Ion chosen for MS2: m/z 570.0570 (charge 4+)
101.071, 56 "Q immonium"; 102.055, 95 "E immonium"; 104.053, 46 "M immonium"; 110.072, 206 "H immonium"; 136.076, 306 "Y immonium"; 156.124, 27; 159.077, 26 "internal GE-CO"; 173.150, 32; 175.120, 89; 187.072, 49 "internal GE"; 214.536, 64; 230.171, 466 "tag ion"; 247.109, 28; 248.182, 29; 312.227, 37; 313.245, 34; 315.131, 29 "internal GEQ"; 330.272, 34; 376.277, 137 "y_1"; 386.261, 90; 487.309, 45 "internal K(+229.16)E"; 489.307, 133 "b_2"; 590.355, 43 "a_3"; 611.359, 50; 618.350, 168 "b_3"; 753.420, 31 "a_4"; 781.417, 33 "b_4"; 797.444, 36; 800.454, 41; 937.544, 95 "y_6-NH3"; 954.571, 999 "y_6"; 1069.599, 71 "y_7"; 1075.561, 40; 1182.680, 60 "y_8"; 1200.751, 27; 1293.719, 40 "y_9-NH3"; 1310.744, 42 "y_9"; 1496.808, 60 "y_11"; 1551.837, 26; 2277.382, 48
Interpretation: MK(+229.16)EYGEQIDPSTHRK(+229.16)
Estimated confidence: near certain
PTMs: a TMT 6/10/11-plex tag on K2 and a TMT 6/10/11-plex tag on K15
Formula: C93[13C]8H163N25[15N]2O30S
Theoretical neutral mass: 2276.1989 Da
Precursor mass error: -0.0 ppm
Matched intensity: 82%
Bonds covered: 8 of 14
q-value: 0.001
From protein: Protein canopy homolog 2 (CNPY2, Q9Y2B0)
Protein's organism: Homo sapiens
Order not fixed by the main ion series: M1-K2, G5-E6, P10-R14

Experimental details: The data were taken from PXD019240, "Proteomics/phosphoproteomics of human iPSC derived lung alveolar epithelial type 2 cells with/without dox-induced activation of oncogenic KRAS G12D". Sample species: Homo sapiens. Recorded for this sample: strain: iPSC line with NKX2-1 GFP and SFTPC tdTomato reporters; material: iPSC-derived alveolar epithelial type 2 cells; genotype: doxycycline-inducible KRAS G12D in AAVS1; extract: whole proteome; tmt mix: doxycycline vs vehicle. Peptides were produced with trypsin as the protease. Acquired on Q Exactive HF-X. Note that fragments of known charge are reported as if singly charged.